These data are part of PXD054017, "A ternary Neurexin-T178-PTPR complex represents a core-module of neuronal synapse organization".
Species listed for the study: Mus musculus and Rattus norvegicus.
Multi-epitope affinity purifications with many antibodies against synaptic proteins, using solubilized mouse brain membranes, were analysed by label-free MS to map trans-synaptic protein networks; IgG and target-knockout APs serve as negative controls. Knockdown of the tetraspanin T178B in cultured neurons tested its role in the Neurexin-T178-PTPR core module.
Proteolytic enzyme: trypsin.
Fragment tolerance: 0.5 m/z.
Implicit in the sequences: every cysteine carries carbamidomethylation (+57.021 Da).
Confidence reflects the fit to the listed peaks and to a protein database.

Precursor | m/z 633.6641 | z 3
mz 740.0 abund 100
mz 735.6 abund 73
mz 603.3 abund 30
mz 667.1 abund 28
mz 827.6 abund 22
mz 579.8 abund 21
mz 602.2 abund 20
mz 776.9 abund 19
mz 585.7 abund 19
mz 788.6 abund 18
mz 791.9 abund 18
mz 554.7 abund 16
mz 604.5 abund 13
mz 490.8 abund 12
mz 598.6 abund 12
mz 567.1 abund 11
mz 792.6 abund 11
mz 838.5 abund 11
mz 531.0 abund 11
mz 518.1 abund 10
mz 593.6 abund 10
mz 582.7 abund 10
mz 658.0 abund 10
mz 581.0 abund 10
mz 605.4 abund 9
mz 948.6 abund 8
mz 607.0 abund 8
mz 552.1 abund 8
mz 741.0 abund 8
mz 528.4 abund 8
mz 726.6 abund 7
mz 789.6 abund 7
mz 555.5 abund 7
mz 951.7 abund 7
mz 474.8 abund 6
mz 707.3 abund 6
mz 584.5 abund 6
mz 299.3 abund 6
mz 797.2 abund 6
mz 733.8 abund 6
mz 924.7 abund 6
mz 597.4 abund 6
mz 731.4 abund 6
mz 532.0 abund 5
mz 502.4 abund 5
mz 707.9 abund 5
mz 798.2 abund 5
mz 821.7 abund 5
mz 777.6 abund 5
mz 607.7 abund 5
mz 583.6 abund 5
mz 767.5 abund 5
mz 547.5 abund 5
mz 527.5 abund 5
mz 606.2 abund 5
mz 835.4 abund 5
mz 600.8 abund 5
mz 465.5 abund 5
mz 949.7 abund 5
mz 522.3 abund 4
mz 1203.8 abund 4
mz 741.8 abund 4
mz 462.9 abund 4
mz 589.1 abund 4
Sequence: SGTALHEAALCGKTEVVR
How sure: 99%
Modified residues: only the fixed ones
Molecular formula: C79H135N25O27S
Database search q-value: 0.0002
Neutral mass: 1897.970 Da
Peak identities:
mz 740.0 abund 100 (?)
mz 735.6 abund 73 (y13++)
mz 603.3 abund 30 (y5)
mz 667.1 abund 28 (y12++)
mz 827.6 abund 22 (y15++)
mz 579.8 abund 21 (?)
mz 602.2 abund 20 (y11++)
mz 776.9 abund 19 (?)
mz 585.7 abund 19 (y16+++)
mz 788.6 abund 18 (y7)
mz 791.9 abund 18 (y14++)
mz 554.7 abund 16 (?)
mz 604.5 abund 13 (y5 isotope)
mz 490.8 abund 12 (y13+++)
mz 598.6 abund 12 (?)
mz 567.1 abund 11 (y10++ or b6)
mz 792.6 abund 11 (?)
mz 838.5 abund 11 (b9)
mz 531.0 abund 11 (?)
mz 518.1 abund 10 (?)
mz 593.6 abund 10 (y11-H2O++)
mz 582.7 abund 10 (?)
mz 658.0 abund 10 (y12-H2O++)
mz 581.0 abund 10 (?)
mz 605.4 abund 9 (?)
mz 948.6 abund 8 (y8)
mz 607.0 abund 8 (?)
mz 552.1 abund 8 (?)
mz 741.0 abund 8 (?)
mz 528.4 abund 8 (?)
mz 726.6 abund 7 (?)
mz 789.6 abund 7 (y7 isotope)
mz 555.5 abund 7 (?)
mz 951.7 abund 7 (b10)
mz 474.8 abund 6 (?)
mz 707.3 abund 6 (?)
mz 584.5 abund 6 (?)
mz 299.3 abund 6 (?)
mz 797.2 abund 6 (?)
mz 733.8 abund 6 (?)
mz 924.7 abund 6 (?)
mz 597.4 abund 6 (?)
mz 731.4 abund 6 (y6)
mz 532.0 abund 5 (?)
mz 502.4 abund 5 (y4)
mz 707.9 abund 5 (?)
mz 798.2 abund 5 (?)
mz 821.7 abund 5 (?)
mz 777.6 abund 5 (?)
mz 607.7 abund 5 (?)
mz 583.6 abund 5 (?)
mz 767.5 abund 5 (b8)
mz 547.5 abund 5 (?)
mz 527.5 abund 5 (?)
mz 606.2 abund 5 (?)
mz 835.4 abund 5 (?)
mz 600.8 abund 5 (?)
mz 465.5 abund 5 (?)
mz 949.7 abund 5 (y8 isotope)
mz 522.3 abund 4 (?)
mz 1203.8 abund 4 (y11)
mz 741.8 abund 4 (?)
mz 462.9 abund 4 (?)
mz 589.1 abund 4 (?)